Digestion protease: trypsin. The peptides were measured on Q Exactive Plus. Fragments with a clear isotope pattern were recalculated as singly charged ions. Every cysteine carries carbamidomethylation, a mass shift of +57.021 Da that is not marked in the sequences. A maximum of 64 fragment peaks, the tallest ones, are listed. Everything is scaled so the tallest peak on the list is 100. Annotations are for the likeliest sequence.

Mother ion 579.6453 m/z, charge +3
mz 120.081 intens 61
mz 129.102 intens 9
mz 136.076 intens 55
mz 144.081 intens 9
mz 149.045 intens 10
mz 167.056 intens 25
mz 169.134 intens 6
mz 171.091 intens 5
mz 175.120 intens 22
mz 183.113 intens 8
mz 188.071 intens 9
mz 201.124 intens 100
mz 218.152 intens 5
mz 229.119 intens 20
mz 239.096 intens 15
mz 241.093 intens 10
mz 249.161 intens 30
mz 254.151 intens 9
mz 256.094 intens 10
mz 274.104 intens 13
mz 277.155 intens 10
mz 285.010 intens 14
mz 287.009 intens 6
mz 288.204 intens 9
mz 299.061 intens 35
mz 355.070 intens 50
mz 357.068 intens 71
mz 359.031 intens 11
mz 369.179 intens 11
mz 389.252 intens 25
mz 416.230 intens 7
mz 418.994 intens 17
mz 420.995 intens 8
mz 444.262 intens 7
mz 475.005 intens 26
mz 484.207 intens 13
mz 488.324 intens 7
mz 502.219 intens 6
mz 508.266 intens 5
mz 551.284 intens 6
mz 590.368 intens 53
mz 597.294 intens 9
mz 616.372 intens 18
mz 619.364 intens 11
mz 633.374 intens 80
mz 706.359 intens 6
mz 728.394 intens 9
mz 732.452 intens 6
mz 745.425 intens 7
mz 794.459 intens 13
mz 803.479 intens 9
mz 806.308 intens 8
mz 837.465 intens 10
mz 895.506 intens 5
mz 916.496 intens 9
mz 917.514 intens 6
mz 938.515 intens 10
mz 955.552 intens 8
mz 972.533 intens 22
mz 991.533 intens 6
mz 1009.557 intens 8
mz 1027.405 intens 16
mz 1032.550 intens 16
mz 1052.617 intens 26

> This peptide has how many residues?
Residue count: 16.

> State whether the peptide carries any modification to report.
Yes. Modification entry: carbamylation on K14.

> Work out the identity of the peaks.
ion	m/z
imm(F)	120.081
y1-H2O	129.102
a2	201.124
y2	218.152
b2	229.119
int. DGT-H2O	256.094
int. DGT	274.104
y3	389.252
int. PFK(+43.01)	416.230
b5-H2O	484.207
b5	502.219
b6-H2O	597.294
y5	633.374
b7	728.394
y7	837.465
y8	938.515
y9-H2O	991.533
y9	1009.557

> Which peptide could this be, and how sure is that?
DLDGTILATGFPFK(+43.01)AK
Probability correct: 90%
Could also be: none close

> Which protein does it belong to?
Inositol-1-monophosphatase (suhB, A0A377LXC0), residues 151 to 166; number of other genes with the same peptide: 3.

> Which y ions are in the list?
y2, y3, y5, y7, y8 and y9.